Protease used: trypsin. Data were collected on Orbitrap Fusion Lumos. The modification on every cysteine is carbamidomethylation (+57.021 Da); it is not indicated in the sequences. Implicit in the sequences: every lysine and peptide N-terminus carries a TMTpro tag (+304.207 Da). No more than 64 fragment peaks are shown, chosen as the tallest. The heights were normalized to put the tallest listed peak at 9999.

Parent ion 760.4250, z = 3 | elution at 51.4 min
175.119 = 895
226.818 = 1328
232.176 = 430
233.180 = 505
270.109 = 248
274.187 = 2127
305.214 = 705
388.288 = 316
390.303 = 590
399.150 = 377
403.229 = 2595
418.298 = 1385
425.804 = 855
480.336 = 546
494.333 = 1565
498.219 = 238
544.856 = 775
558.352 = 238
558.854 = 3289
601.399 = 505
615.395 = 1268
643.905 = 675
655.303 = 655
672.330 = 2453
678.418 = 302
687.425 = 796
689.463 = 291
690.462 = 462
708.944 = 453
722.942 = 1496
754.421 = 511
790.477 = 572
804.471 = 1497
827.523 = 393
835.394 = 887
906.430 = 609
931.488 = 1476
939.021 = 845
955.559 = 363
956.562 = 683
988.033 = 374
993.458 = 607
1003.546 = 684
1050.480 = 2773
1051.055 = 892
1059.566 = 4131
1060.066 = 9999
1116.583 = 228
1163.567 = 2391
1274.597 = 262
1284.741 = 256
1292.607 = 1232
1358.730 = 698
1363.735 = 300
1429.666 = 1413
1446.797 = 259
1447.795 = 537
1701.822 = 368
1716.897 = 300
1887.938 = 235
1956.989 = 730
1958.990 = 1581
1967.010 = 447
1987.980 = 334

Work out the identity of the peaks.
m/z 175.119: y1 +R
m/z 274.187: y2 +V
m/z 403.229: y3 +E
m/z 672.330: y6 +PGD
m/z 835.394: y7 +Y
m/z 906.430: y8 +A
m/z 993.458: y9 +S
m/z 1050.480: y10 +G
m/z 1163.567: y11 +I
m/z 1292.607: y12 +E
m/z 1429.666: y13 +H
m/z 931.488: y14^2+ +K
m/z 418.298: b1 +I
m/z 425.804: b2^2+ +K
m/z 494.333: b3^2+ +H
m/z 558.854: b4^2+ +E
m/z 615.395: b5^2+ +I
m/z 643.905: b6^2+ +G
m/z 687.425: b7^2+ +S
m/z 722.942: b8^2+ +A
m/z 804.471: b9^2+ +Y
m/z 939.021: b12^2+ +PGD
m/z 1003.546: b13^2+ +E
m/z 655.303: y6-NH3
m/z 1274.597: y12-H2O
m/z 678.418: b7-H2O^2+
m/z 390.303: a1
m/z 754.421: parent-H2O^3+
m/z 270.109: int(PGD)
m/z 399.150: int(PGDE)
m/z 498.219: int(PGDEV)
m/z 305.214: cleaved tag

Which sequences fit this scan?
IKHEIGSAYPGDEVR, 0.99

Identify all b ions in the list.
b1, b2, b3, b4, b5, b6, b7, b8, b9, b12 and b13.